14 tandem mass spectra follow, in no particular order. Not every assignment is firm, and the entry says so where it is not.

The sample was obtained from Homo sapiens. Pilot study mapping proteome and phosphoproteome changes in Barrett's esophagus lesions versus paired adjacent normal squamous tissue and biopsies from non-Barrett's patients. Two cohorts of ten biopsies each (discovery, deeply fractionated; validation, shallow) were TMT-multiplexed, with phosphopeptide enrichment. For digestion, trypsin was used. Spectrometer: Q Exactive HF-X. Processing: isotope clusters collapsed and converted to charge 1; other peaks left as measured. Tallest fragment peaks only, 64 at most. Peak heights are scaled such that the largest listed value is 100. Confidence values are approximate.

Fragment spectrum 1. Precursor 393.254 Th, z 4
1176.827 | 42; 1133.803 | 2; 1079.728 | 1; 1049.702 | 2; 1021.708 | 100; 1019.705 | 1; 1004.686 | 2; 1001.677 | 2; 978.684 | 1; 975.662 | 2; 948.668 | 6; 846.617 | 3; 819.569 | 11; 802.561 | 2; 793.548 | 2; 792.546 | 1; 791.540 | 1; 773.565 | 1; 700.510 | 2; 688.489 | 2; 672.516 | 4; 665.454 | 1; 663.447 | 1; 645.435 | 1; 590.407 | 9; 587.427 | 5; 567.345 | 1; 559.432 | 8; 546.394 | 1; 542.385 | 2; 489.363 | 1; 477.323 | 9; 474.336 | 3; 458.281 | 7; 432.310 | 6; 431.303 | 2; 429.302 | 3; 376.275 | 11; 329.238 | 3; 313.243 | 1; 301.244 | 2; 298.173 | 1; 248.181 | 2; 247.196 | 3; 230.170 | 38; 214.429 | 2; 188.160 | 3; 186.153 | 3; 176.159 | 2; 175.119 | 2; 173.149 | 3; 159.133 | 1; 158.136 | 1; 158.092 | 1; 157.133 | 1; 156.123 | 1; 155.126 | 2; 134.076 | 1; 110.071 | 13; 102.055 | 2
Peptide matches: {"[TMT6plex]-VEHEK[TMT6plex]LK[TMT6plex]": "85%", "[TMT6plex]-VEHEK[TMT6plex]IK[TMT6plex]": "5%"}
I/L variants: identical fragment masses.
PTMs: a TMT 6/10/11-plex tag on the N-terminus, a TMT 6/10/11-plex tag on K5 and a TMT 6/10/11-plex tag on K7
Monoisotopic mass: 1568.9859 Da
Order taken from the database: none
Explained peaks for the first candidate: 376.275 [y1] | 489.363 [y2] | 846.617 [y3] | 975.662 [y4] | 329.238 [b1] | 458.281 [b2] | 298.173 [b3(2+)] | 301.244 [a1] | 567.345 [a3] | 102.055 [imm. E] | 110.071 [imm. H] | 230.170 [whole tag]

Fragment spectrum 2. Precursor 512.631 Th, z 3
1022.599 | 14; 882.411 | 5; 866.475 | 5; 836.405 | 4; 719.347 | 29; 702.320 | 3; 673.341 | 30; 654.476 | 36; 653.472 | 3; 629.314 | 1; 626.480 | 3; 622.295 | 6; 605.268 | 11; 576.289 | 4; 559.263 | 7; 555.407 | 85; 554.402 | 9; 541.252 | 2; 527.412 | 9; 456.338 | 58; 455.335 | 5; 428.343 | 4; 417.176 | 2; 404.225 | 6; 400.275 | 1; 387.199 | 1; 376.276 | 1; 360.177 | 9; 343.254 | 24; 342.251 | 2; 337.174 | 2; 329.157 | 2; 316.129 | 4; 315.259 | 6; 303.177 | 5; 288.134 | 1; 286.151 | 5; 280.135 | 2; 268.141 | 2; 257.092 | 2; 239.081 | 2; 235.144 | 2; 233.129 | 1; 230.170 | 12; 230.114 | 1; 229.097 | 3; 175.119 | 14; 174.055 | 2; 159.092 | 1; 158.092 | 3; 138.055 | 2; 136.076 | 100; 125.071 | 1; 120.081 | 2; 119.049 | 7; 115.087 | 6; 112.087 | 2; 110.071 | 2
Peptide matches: {"[TMT6plex]-LLVHQRM[Oxidation]HTR": "90%"}
PTMs: a TMT 6/10/11-plex tag on the N-terminus and oxidation on M7
Monoisotopic mass: 1534.8717 Da
Order taken from the database: H4-T9
Explained peaks: 175.119 [y1] | 343.254 [b1] | 456.338 [b2] | 555.407 [b3] | 158.092 [y1-NH3] | 315.259 [a1] | 428.343 [a2] | 527.412 [a3] | 110.071 [imm. H] | 112.087 [imm. R-NH3] | 230.170 [whole tag]

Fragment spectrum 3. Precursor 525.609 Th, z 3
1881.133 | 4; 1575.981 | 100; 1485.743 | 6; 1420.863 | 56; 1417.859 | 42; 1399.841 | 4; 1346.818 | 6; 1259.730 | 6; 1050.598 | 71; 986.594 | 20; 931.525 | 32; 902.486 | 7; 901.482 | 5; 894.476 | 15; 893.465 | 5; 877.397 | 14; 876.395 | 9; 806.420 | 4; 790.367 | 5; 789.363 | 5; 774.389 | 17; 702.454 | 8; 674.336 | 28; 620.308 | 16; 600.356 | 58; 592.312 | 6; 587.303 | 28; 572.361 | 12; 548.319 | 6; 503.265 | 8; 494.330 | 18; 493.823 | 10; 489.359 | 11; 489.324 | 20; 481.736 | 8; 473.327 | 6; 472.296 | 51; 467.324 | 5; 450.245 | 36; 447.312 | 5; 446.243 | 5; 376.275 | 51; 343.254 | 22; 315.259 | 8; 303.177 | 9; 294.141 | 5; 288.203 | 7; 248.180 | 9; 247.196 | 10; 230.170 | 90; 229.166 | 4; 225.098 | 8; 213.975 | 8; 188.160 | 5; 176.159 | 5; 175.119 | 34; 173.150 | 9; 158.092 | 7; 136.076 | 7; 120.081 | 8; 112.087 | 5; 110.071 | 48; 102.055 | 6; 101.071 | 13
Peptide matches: {"[TMT6plex]-LEQVSDSHFQR": "99%"}
PTMs: a TMT 6/10/11-plex tag on the N-terminus
Monoisotopic mass: 1573.8052 Da
Order taken from the database: none
Explained peaks: 175.119 [y1] | 303.177 [y2] | 450.245 [y3] | 587.303 [y4] | 674.336 [y5] | 789.363 [y6] | 876.395 [y7] | 343.254 [b1] | 472.296 [b2] | 600.356 [b3] | 901.482 [b6] | 158.092 [y1-NH3] | 315.259 [a1] | 572.361 [a3] | 101.071 [imm. Q] | 102.055 [imm. E] | 110.071 [imm. H] | 112.087 [imm. R-NH3] | 120.081 [imm. F] | 230.170 [whole tag] | 790.367 [y6+i]

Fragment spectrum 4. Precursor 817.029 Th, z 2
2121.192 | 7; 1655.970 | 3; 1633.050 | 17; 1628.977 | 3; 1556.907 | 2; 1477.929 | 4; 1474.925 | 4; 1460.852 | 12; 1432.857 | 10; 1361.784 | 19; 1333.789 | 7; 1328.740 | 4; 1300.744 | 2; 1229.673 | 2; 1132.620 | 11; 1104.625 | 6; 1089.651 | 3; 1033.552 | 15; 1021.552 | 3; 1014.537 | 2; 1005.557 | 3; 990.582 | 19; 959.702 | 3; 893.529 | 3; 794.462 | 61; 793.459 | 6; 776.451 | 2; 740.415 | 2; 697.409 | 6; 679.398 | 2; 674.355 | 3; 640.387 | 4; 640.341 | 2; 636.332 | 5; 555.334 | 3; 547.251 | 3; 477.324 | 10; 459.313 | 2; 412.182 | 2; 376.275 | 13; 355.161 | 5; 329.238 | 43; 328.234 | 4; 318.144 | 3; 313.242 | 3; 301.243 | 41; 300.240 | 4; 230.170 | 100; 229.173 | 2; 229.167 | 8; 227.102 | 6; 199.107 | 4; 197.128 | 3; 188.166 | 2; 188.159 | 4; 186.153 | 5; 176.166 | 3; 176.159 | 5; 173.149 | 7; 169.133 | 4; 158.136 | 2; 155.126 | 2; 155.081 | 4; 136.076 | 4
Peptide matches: {"[TMT6plex]-SLEDLK[TMT6plex]LK[TMT6plex]": "80%", "[TMT6plex]-SIEDIK[TMT6plex]LK[TMT6plex]": "5%"}
I/L variants: identical fragment masses.
Explained peaks for the first candidate: 376.275 [y1] | 959.702 [y4] | 674.355 [b4] | 1633.050 [p] | 230.170 [whole tag]

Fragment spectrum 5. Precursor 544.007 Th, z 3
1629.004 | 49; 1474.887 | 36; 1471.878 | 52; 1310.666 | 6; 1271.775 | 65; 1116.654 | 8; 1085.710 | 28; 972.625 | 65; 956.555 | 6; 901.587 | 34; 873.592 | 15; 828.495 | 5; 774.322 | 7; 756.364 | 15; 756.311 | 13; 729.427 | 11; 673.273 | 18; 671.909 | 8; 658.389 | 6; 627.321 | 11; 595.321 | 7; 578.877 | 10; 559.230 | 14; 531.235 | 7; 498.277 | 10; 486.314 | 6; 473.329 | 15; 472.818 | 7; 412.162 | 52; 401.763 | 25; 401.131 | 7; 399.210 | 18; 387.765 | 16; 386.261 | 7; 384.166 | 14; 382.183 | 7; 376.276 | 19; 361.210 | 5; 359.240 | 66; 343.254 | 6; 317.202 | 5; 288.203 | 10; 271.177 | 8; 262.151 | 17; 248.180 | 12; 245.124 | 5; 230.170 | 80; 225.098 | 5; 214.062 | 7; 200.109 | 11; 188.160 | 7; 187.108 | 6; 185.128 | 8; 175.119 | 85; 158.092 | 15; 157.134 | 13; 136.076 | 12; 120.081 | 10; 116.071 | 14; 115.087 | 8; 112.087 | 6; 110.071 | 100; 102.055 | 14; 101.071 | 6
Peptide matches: {"[TMT6plex]-SK[TMT6plex]GAVAIADAIR": "99%"}
PTMs: a TMT 6/10/11-plex tag on the N-terminus and a TMT 6/10/11-plex tag on K2
Monoisotopic mass: 1628.9979 Da
Order taken from the database: G3-A4
Explained peaks: 175.119 [y1] | 288.203 [y2] | 359.240 [y3] | 658.389 [y6] | 729.427 [y7] | 828.495 [y8] | 956.555 [y10] | 317.202 [b1] | 401.763 [b4(2+)] | 901.587 [b5] | 972.625 [b6] | 1085.710 [b7] | 578.877 [b8(2+)] | 1271.775 [b9] | 671.909 [b10(2+)] | 158.092 [y1-NH3] | 271.177 [y2-NH3] | 873.592 [a5] | 112.087 [imm. R-NH3] | 230.170 [whole tag]

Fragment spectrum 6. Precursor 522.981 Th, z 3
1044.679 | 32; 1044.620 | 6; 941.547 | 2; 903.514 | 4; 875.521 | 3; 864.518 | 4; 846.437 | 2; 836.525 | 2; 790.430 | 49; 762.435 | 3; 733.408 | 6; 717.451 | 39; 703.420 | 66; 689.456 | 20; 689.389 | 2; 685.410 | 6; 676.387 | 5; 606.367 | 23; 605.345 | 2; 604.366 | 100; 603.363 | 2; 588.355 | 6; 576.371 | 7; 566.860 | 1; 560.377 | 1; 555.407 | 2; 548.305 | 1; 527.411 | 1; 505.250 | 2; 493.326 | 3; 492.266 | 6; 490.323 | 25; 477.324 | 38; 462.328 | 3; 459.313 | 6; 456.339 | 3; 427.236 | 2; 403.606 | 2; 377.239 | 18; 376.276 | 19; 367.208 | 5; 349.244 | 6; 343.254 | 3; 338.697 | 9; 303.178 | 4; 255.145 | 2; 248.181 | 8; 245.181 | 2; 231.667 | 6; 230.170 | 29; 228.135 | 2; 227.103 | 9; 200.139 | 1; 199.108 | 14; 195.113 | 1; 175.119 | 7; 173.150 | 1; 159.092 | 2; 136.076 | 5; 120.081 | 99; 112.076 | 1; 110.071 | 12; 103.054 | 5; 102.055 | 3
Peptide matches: {"[TMT6plex]-FINLFPETK[TMT6plex]": "99%"}
PTMs: a TMT 6/10/11-plex tag on the N-terminus and a TMT 6/10/11-plex tag on K9
Monoisotopic mass: 1565.9223 Da
Order taken from the database: none
Explained peaks: 376.276 [y1] | 477.324 [y2] | 606.367 [y3] | 703.420 [y4] | 377.239 [b1] | 490.323 [b2] | 604.366 [b3] | 717.451 [b4] | 864.518 [b5] | 459.313 [y2-H2O] | 588.355 [y3-H2O] | 685.410 [y4-H2O] | 349.244 [a1] | 462.328 [a2] | 576.371 [a3] | 689.456 [a4] | 836.525 [a5] | 199.108 [PE-CO internal] | 200.139 [IN-CO internal] | 227.103 [PE internal] | 228.135 [IN internal] | 102.055 [imm. E] | 120.081 [imm. F] | 230.170 [whole tag]

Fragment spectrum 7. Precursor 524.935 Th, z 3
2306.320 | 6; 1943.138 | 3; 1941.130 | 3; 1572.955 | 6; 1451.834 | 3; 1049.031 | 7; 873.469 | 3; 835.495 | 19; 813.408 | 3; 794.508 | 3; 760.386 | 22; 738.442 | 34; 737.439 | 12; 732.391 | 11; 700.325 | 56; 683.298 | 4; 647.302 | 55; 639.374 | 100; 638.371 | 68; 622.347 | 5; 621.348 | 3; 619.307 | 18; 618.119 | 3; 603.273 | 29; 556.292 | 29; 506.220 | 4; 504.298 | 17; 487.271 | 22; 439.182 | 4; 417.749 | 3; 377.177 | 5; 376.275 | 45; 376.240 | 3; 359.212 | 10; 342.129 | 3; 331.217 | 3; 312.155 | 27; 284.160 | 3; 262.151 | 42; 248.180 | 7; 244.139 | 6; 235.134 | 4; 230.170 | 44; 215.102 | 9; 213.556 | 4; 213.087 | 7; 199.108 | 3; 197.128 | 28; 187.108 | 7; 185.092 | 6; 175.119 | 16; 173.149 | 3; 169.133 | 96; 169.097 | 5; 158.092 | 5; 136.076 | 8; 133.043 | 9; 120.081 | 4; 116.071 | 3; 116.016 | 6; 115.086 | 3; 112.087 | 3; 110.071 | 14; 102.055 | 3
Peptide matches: {"[TMT6plex]-EQC[Carbamidomethyl]LLPPEDSR": "99%"}
PTMs: a TMT 6/10/11-plex tag on the N-terminus and carbamidomethylation on C3
Monoisotopic mass: 1571.7816 Da
Order taken from the database: none
Explained peaks: 175.119 [y1] | 262.151 [y2] | 377.177 [y3] | 506.220 [y4] | 603.273 [y5] | 700.325 [y6] | 813.408 [y7] | 359.212 [b1] | 487.271 [b2] | 647.302 [b3] | 760.386 [b4] | 873.469 [b5] | 158.092 [y1-NH3] | 244.139 [y2-H2O] | 683.298 [y6-NH3] | 331.217 [a1] | 619.307 [a3] | 732.391 [a4] | 342.129 [PED internal] | 439.182 [PPED internal] | 102.055 [imm. E] | 112.087 [imm. R-NH3] | 133.043 [imm. C(cam)] | 230.170 [whole tag]

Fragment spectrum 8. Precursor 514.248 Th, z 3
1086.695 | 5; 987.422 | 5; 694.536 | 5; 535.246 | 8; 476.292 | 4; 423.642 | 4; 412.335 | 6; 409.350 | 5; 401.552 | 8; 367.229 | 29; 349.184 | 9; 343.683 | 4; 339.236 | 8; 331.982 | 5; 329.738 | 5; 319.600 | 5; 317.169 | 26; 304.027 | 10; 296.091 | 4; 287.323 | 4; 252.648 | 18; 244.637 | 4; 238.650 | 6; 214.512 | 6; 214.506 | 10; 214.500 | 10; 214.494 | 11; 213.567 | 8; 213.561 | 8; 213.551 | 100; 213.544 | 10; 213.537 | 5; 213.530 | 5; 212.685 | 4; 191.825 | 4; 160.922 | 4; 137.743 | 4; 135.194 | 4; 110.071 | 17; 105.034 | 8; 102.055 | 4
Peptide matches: {"[TMT6plex]-HHEASSQADSSR": "90%"}
PTMs: a TMT 6/10/11-plex tag on the N-terminus
Monoisotopic mass: 1539.7229 Da
Order taken from the database: A4-Q7, A8-D9, S10-R12
Explained peaks: 349.184 [y3] | 535.246 [y5] | 367.229 [b1] | 252.648 [b2(2+)] | 317.169 [b3(2+)] | 343.683 [b4-H2O(2+)] | 339.236 [a1] | 476.292 [a2] | 102.055 [imm. E] | 110.071 [imm. H]

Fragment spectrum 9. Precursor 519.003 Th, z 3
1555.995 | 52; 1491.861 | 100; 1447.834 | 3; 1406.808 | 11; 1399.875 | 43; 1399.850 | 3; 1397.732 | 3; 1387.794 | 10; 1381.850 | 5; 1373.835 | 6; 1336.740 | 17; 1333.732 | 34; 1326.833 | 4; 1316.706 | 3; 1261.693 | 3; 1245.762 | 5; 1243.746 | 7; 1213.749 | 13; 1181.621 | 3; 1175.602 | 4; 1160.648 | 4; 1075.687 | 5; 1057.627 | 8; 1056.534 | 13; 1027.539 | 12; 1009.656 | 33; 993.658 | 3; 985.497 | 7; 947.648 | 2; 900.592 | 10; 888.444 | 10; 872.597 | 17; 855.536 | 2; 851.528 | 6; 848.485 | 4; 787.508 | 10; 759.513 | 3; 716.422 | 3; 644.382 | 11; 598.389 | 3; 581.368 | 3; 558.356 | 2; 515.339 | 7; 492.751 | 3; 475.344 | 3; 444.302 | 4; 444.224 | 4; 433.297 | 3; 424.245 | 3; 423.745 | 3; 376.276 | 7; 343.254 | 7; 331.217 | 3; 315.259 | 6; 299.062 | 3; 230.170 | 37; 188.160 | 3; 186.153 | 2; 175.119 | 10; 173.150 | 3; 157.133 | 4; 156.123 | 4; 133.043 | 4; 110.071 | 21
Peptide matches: {"[TMT6plex]-IHENK[TMT6plex]VK[TMT6plex]": "90%"}
PTMs: a TMT 6/10/11-plex tag on the N-terminus, a TMT 6/10/11-plex tag on K5 and a TMT 6/10/11-plex tag on K7
Monoisotopic mass: 1553.9862 Da
Order taken from the database: E3-K5
Explained peaks: 376.276 [y1] | 475.344 [y2] | 1075.687 [y5] | 343.254 [b1] | 315.259 [a1] | 581.368 [a3] | 110.071 [imm. H] | 230.170 [whole tag]

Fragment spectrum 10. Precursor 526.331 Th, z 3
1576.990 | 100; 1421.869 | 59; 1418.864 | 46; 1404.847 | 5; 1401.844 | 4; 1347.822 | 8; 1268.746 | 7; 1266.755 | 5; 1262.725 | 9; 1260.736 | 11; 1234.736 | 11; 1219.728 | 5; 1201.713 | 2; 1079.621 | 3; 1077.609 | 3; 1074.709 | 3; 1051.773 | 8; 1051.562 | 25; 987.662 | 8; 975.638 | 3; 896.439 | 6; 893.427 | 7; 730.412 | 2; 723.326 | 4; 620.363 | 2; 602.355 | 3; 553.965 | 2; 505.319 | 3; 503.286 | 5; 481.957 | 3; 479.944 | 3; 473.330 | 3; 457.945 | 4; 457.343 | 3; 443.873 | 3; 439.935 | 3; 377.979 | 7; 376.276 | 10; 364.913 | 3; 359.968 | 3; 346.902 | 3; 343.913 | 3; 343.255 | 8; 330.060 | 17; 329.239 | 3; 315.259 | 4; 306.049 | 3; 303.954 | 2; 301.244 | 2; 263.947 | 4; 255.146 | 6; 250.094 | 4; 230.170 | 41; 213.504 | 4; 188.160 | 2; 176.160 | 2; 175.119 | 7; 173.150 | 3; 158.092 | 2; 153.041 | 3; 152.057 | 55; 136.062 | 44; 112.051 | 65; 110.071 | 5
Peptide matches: {"[TMT6plex]-LC[Carbamidomethyl]VQNK[TMT6plex]K[TMT6plex]": "90%"}
PTMs: a TMT 6/10/11-plex tag on the N-terminus, carbamidomethylation on C2, a TMT 6/10/11-plex tag on K6 and a TMT 6/10/11-plex tag on K7
Monoisotopic mass: 1575.9739 Da
Order taken from the database: N5-K6
Explained peaks: 376.276 [y1] | 975.638 [y4] | 1074.709 [y5] | 1234.736 [y6] | 343.255 [b1] | 503.286 [b2] | 602.355 [b3] | 730.412 [b4] | 1201.713 [b6] | 315.259 [a1] | 1576.990 [p] | 230.170 [whole tag]

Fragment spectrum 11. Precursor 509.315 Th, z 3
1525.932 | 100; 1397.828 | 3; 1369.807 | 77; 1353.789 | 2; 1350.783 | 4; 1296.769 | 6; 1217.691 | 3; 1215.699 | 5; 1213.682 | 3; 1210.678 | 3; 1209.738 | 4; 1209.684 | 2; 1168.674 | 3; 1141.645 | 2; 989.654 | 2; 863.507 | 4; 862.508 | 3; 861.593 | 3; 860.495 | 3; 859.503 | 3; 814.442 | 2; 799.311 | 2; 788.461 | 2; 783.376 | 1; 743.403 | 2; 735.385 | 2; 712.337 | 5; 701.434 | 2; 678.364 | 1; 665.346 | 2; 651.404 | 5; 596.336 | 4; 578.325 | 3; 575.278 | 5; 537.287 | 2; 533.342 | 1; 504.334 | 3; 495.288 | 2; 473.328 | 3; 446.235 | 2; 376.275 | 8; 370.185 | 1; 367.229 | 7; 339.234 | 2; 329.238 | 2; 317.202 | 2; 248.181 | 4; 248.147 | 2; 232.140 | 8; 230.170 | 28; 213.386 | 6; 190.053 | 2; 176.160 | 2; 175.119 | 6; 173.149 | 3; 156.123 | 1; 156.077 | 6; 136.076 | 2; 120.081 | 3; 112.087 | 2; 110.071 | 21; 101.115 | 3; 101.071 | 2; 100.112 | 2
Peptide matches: {"[TMT6plex]-SGYQAGK[TMT6plex]K[TMT6plex]": "90%"}
PTMs: a TMT 6/10/11-plex tag on the N-terminus, a TMT 6/10/11-plex tag on K7 and a TMT 6/10/11-plex tag on K8
Monoisotopic mass: 1524.9233 Da
Order taken from the database: G2-Y3, A5-K7
Explained peaks: 376.275 [y1] | 861.593 [y4] | 989.654 [y5] | 1209.738 [y7] | 317.202 [b1] | 537.287 [b3] | 665.346 [b4] | 1525.932 [p] | 101.071 [imm. Q] | 136.076 [imm. Y] | 230.170 [whole tag]

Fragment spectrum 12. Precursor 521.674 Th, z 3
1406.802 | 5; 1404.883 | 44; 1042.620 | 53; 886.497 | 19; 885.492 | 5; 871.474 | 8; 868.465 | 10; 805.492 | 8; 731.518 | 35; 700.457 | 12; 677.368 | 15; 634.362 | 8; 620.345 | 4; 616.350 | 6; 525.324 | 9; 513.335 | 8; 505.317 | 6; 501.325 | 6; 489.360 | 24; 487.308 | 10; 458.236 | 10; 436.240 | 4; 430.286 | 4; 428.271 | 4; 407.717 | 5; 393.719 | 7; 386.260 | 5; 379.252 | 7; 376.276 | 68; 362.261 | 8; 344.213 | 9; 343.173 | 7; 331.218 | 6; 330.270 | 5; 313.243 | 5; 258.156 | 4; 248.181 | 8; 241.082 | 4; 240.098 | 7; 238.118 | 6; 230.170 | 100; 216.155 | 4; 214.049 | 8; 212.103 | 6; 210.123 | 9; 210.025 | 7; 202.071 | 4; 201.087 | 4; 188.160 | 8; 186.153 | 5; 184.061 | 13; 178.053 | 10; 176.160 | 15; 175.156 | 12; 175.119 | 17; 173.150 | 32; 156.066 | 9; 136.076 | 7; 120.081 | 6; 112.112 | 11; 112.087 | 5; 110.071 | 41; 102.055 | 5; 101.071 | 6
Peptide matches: {"[TMT6plex]-TVASEK[TMT6plex]LK[TMT6plex]": "90%"}
PTMs: a TMT 6/10/11-plex tag on the N-terminus, a TMT 6/10/11-plex tag on K6 and a TMT 6/10/11-plex tag on K8
Monoisotopic mass: 1562.0012 Da
Order taken from the database: S4-K6
Explained peaks: 376.276 [y1] | 489.360 [y2] | 331.218 [b1] | 430.286 [b2] | 501.325 [b3] | 102.055 [imm. E] | 230.170 [whole tag]

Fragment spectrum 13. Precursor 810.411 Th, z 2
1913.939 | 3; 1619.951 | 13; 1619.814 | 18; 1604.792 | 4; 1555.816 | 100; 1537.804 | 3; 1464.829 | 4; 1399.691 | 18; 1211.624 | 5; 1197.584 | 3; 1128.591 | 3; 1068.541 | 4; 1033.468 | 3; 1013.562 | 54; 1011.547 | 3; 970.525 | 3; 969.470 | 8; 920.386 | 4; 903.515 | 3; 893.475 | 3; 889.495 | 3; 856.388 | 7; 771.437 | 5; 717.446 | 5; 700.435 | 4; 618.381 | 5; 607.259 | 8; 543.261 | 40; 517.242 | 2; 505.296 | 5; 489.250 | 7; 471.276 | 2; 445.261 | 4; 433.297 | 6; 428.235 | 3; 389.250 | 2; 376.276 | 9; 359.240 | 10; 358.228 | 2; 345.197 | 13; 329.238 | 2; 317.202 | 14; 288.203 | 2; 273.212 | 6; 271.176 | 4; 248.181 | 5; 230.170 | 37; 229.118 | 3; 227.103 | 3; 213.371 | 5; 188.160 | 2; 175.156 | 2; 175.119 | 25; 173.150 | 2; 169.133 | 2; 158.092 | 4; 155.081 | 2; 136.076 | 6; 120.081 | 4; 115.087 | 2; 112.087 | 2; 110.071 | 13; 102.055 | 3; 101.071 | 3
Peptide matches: {"[TMT6plex]-DM[Oxidation]DPSELVEALR": "99%"}
PTMs: a TMT 6/10/11-plex tag on the N-terminus and oxidation on M2
Monoisotopic mass: 1618.8075 Da
Order taken from the database: P4-E6, V8-E9
Explained peaks: 175.119 [y1] | 288.203 [y2] | 359.240 [y3] | 700.435 [y6] | 1013.562 [y9] | 1128.591 [y10] | 345.197 [b1] | 607.259 [b3] | 920.386 [b6] | 1033.468 [b7] | 158.092 [y1-NH3] | 271.176 [y2-NH3] | 1211.624 [y11-CH4SO] | 428.235 [b2-CH4SO] | 543.261 [b3-CH4SO] | 856.388 [b6-CH4SO] | 969.470 [b7-CH4SO] | 1068.541 [b8-CH4SO] | 1197.584 [b9-CH4SO] | 317.202 [a1] | 1619.814 [p] | 102.055 [imm. E] | 112.087 [imm. R-NH3] | 230.170 [whole tag]

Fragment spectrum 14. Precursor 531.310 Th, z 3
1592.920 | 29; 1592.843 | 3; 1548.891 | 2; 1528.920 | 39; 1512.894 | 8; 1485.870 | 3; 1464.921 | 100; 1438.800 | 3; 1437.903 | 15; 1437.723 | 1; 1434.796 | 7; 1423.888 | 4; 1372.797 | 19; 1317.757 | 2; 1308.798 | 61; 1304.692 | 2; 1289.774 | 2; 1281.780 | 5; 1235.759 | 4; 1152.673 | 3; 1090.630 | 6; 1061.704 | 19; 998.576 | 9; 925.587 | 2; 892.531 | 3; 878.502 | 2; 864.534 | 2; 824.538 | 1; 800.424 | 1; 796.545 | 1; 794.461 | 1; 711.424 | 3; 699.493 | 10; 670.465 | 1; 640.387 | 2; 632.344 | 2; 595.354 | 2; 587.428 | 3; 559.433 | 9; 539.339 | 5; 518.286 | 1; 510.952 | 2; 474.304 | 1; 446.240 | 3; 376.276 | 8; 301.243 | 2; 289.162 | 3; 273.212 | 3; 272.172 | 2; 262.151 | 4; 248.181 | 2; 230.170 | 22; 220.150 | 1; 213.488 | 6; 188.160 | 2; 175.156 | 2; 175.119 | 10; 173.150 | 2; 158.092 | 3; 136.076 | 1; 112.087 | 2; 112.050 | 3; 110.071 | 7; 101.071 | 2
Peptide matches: {"[TMT6plex]-K[TMT6plex]M[Oxidation]M[Oxidation]ATYK[TMT6plex]": "90%"}
PTMs: a TMT 6/10/11-plex tag on the N-terminus, a TMT 6/10/11-plex tag on K1, oxidation on M2, oxidation on M3 and a TMT 6/10/11-plex tag on K7
Monoisotopic mass: 1590.9082 Da
Order taken from the database: none
Explained peaks: 376.276 [y1] | 539.339 [y2] | 640.387 [y3] | 711.424 [y4] | 587.428 [b1] | 794.461 [y5-CH4SO] | 670.465 [b2-CH4SO] | 518.286 [b5-H2O(2+)] | 559.433 [a1] | 136.076 [imm. Y] | 230.170 [whole tag]